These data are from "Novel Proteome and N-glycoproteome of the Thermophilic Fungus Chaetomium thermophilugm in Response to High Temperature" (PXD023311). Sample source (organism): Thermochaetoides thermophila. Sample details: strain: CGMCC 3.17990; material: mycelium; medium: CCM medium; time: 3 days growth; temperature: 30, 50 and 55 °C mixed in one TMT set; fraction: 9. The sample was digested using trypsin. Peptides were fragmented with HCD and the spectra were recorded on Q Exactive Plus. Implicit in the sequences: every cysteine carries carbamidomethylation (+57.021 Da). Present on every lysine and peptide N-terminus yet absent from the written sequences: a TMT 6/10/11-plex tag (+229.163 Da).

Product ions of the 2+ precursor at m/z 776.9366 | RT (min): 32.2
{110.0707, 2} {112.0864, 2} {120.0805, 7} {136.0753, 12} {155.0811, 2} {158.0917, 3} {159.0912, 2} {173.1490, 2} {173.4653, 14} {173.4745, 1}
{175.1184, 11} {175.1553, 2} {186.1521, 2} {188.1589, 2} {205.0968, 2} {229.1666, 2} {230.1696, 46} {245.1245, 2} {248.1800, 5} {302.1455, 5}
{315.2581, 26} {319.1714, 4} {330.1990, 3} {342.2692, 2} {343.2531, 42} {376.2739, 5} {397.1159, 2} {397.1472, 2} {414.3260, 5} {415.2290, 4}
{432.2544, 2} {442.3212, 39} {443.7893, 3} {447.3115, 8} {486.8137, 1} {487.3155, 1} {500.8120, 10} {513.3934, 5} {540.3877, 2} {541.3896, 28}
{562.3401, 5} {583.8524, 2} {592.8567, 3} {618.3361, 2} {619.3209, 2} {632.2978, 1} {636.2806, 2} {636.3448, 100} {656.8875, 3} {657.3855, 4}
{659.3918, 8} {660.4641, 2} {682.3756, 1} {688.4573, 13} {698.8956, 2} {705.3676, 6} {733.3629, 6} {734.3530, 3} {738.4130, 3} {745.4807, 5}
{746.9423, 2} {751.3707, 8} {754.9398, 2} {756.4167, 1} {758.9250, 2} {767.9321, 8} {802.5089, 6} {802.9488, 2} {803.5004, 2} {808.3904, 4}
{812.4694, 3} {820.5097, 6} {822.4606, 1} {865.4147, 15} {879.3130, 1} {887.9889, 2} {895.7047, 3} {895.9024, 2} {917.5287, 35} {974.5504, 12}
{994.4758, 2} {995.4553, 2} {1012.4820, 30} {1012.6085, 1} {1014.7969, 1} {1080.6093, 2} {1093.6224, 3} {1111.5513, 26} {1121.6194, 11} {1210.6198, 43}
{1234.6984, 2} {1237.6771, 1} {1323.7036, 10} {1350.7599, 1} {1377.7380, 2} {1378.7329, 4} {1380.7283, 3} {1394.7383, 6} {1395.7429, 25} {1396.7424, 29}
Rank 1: IVVFGGN(deam)GFLGSR, 99%
Modifications: deamidation on N7; Formula: C69[13C]4H114N17[15N]O19; Calculated mass: 1551.8612 Da; Precursor error: -1.7 ppm; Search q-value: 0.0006; Taxon: Chaetomium thermophilum
Labelled peaks: R-NH3 immonium 112.0864 | F immonium 120.0805 | y(1)-NH3 158.0917 | y(1) 175.1184 | int(FG) 205.0968 | tag ion 230.1696 | y(2)-NH3 245.1245 | y(3)-NH3 302.1455 | a(1) 315.2581 | y(3) 319.1714 | b(1) 343.2531 | a(2) 414.3260 | y(4)-NH3 415.2290 | y(4) 432.2544 | b(2) 442.3212 | a(3) 513.3934 | b(3) 541.3896 | y(6)-H2O 618.3361 | y(6)-NH3 619.3209 | y(6) 636.3448 | a(4) 660.4641 | b(4) 688.4573 | y(7)-H2O 733.3629 | b(5) 745.4807 | y(7) 751.3707 | prec-H2O++ 767.9321 | y(8) 808.3904 | y(9) 865.4147 | b(7) 917.5287 | b(8) 974.5504 | y(10)-H2O 994.4758 | y(10)-NH3 995.4553 | y(10) 1012.4820 | a(9) 1093.6224 | y(11) 1111.5513 | b(9) 1121.6194 | y(12) 1210.6198 | b(10) 1234.6984